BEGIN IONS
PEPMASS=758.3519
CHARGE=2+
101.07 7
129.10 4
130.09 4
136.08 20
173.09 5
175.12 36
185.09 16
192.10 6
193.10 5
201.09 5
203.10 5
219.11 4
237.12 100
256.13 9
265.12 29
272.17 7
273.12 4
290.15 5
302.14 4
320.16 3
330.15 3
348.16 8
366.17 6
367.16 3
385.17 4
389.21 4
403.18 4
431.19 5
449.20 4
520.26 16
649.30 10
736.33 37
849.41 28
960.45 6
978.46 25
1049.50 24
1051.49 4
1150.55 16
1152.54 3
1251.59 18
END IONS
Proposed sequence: TYTTAEISEMVDR
Probability correct: 99%
Molecular formula: C63H102N16O25S
Calculated mass: 1514.6923 Da
Error: -2.0 ppm
Intensity explained: 86%
Backbone bonds with an ion: 11 of 12
Protein match: NADH-ubiquinone oxidoreductase 40 kDa subunit, mitochondrial (nuo40, P25284)
Location: 263-275
Species: Neurospora crassa
Observed mass: 1514.689 Da
Residues the ladder does not order: T1-Y2
Labelled peaks:
mz,ion
237.12,a2
736.33,y6
175.12,y1
265.12,b2
849.41,y7
978.46,y8
1049.50,y9
136.08,Imm-Y
1251.59,y11
185.09,int(TT-H2O)
520.26,y4
1150.55,y10
649.30,y5
348.16,b3-H2O
366.17,b3
960.45,y8-H2O
203.10,int(TT)
173.09,int(TA)
290.15,y2
201.09,int(AE)
389.21,y3
403.18,int(TTAE)
302.14,int(TAE)
449.20,b4-H2O
273.12,y2-NH3

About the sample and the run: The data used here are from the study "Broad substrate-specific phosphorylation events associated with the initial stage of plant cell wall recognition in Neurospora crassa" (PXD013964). This sample is of Neurospora crassa origin. Conditions of this sample: strain: FGSC 2489; genotype: wild type; medium: Vogel's salts, pre-grown on 2% sucrose; treatment: D-xylose; dose: 2 mM; time: 2 minute. Protease: trypsin. The experiment used Q Exactive as its mass spectrometer.